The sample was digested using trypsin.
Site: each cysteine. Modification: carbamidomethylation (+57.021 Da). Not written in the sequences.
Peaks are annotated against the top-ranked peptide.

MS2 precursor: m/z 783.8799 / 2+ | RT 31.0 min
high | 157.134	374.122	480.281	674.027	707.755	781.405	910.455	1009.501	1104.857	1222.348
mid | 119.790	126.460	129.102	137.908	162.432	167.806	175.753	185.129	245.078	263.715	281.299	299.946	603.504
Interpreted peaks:
a2	157.134
y8	910.455
internal DEE	374.122
y9	1009.501
y7	781.405
y4	480.281
y1-H2O	129.102
b2	185.129
Best hit: LADEEVESVN(+0.98)SFVK - good, 90%
PTMs: deamidation on N10
Formula: C68H107N15O27
Theoretical neutral mass: 1565.7461 Da
Precursor error: -0.5 ppm
Share of listed intensity explained: 46%
Bonds covered: 5 of 13
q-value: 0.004
Measured neutral mass: 1565.745 Da